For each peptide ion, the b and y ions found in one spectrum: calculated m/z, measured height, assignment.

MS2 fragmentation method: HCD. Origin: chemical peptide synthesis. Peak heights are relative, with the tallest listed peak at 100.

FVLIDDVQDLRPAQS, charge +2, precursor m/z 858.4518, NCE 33
234.108 6 y2+
247.144 100 b2+
305.146 2 y3+
360.228 40 b3+
402.198 18 y4+
473.312 2 b4+
558.299 20 y5+
671.383 46 y6+
703.366 2 b6+
786.410 18 y7+
802.435 5 b7+
914.469 29 y8+
1013.537 17 y9+
1128.564 20 y10+
1243.591 47 y11+
1314.705 8 b11+
1356.675 24 y12+
1469.759 14 y13+

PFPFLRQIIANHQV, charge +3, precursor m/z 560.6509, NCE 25
245.128 22 b2+
568.284 2 y5+
596.352 2 y10++
669.886 3 y11++
681.368 1 y6+
718.412 100 y12++
791.946 6 y13++

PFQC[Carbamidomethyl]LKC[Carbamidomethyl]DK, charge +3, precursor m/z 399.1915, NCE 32
147.113 35 y1+
245.128 19 b2+
262.140 18 y2+
275.636 2 y4++
332.178 4 y5++
373.187 23 b3+
412.194 17 y6++
422.170 95 y3+
467.717 100 b7++
476.223 14 y7++
525.231 3 b8++
533.218 21 b4+
549.757 51 y8++
550.265 87 y4+
646.302 3 b5+
663.349 29 y5+
823.380 75 y6+
934.427 14 b7+
951.439 5 y7+

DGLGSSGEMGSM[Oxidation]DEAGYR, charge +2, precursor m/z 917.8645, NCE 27
173.056 3 b2+
175.119 26 y1+
286.140 26 b3+
338.182 16 y2+
343.161 26 b4+
395.204 55 y3+
430.193 26 b5+
466.241 42 y4+
517.225 13 b6+
566.724 8 y10++
574.247 8 b7+
595.283 32 y5+
631.245 3 y11++
659.756 8 y12++
703.289 53 b8+
710.310 42 y6+
746.788 37 y14++
775.298 100 y15++
831.840 37 y16++
834.330 11 b9+
857.346 5 y7+
860.351 13 y17++
891.351 13 b10+
944.378 13 y8+
1001.399 50 y9+
1125.419 5 b12+
1132.440 82 y10+
1240.446 5 b13+
1261.482 24 y11+
1318.504 71 y12+
1369.488 5 b14+
1405.536 58 y13+
1440.525 8 b15+
1492.568 16 y14+
1549.589 18 y15+

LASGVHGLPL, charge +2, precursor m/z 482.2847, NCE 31
132.102 46 y1+
185.128 51 b2+
342.239 7 y3+
399.260 12 y4+
536.319 41 y5+
622.331 10 b7+
692.409 18 y7+
735.415 28 b8+
779.441 100 y8+
832.468 31 b9+
850.478 44 y9+

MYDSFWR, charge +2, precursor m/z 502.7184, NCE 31
175.119 11 y1+
295.111 7 b2+
361.198 5 y2+
410.138 3 b3+
508.267 6 y3+
595.299 46 y4+
710.326 100 y5+
873.389 60 y6+

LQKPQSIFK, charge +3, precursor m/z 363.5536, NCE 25
147.113 15 y1+
242.150 7 b2+
294.181 15 y2+
360.208 15 y6++
398.240 1 b7++
407.265 3 y3+
424.255 48 y7++
488.285 15 y8++
494.297 12 y4+
622.356 4 y5+
682.388 3 b6+
719.409 100 y6+
795.472 1 b7+

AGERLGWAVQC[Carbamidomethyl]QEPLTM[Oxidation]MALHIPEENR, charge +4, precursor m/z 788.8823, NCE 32
129.066 6 b2+
175.119 11 y1+
258.108 10 b3+
289.162 15 y2+
322.654 3 y5++
385.701 3 b7++
414.210 7 b4+
418.204 5 y3+
421.219 14 b8++
447.725 2 y7++
470.754 5 b9++
504.267 2 y8++
527.294 4 b5+
534.783 5 b10++
547.247 2 y4+
556.613 4 y14+++
584.315 6 b6+
605.306 3 y10++
614.798 4 b11++
644.300 100 y5+
678.828 6 b12++
729.347 13 y12++
757.384 26 y6+
770.394 20 b7+
785.889 5 y13++
834.416 50 y14++
841.432 63 b8+
894.443 28 y7+
898.937 9 y15++
940.500 47 b9+
962.966 3 y16++
993.470 2 b26+++
1007.527 14 y8+
1042.982 6 y17++
1068.558 27 b10+
1078.564 10 y9+
1209.604 5 y10+
1228.589 4 b11+
1356.640 3 y11+
1457.688 2 y12+
1485.690 3 b13+

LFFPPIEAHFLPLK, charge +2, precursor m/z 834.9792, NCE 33
147.113 8 y1+
260.197 4 y2+
261.160 41 b2+
357.250 31 y3+
408.228 3 b3+
470.334 5 y4+
505.281 1 b4+
534.316 2 y9++
582.842 21 y10++
631.369 100 y11++
704.903 4 y12++
754.461 5 y6+
825.498 6 y7+
954.541 7 y8+
1052.556 4 b9+
1067.625 4 y9+
1164.678 31 y10+
1199.625 2 b10+
1261.730 32 y11+
1312.709 2 b11+
1408.799 3 y12+

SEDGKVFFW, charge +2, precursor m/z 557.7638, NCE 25
205.097 55 y1+
217.082 57 b2+
332.109 9 b3+
352.166 28 y2+
389.130 2 b4+
455.719 1 b8++
499.234 3 y3+
514.248 2 y8++
517.225 4 b5+
616.294 8 b6+
726.397 2 y5+
763.362 30 b7+
783.419 18 y6+
898.446 100 y7+
910.430 64 b8+
1027.488 2 y8+

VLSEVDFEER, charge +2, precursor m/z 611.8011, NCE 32
175.119 7 y1+
213.160 24 b2+
300.192 4 b3+
304.162 8 y2+
429.234 3 b4+
433.204 3 y3+
580.273 20 y4+
695.299 26 y5+
794.368 26 y6+
923.411 13 y7+
1010.443 100 y8+
1123.527 9 y9+

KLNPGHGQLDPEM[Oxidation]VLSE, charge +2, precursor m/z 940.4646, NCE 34
148.060 13 y1+
235.092 41 y2+
242.186 7 b2+
348.177 9 y3+
356.229 29 b3+
416.725 5 b8++
453.282 2 b4+
473.267 3 b9++
510.303 7 b5+
530.780 45 b10++
579.307 6 b11++
594.280 3 y5+
643.828 68 b12++
647.362 24 b6+
717.346 99 b13++
766.880 35 b14++
820.376 16 y7+
823.422 8 b15++
832.442 12 b8+
866.938 3 b16++
876.417 3 y16++
945.526 21 b9+
1060.553 100 b10+
1286.649 7 b12+
1433.684 2 b13+

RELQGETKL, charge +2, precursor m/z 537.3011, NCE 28
132.102 4 y1+
260.197 23 y2+
286.151 2 b2+
357.182 2 b6++
361.245 22 y3+
399.235 5 b3+
407.706 3 b7++
471.754 8 b8++
527.294 19 b4+
547.309 4 y5+
584.315 8 b5+
713.358 81 b6+
788.451 2 y7+
814.405 100 b7+
942.500 10 b8+

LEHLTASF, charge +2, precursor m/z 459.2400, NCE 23
166.086 100 y1+
243.134 2 b2+
253.118 55 y2+
324.155 3 y3+
333.184 2 b6++
376.701 8 b7++
380.193 7 b3+
425.203 1 y4+
493.277 11 b4+
594.325 16 b5+
665.362 43 b6+
675.346 2 y6+
752.394 78 b7+
804.389 2 y7+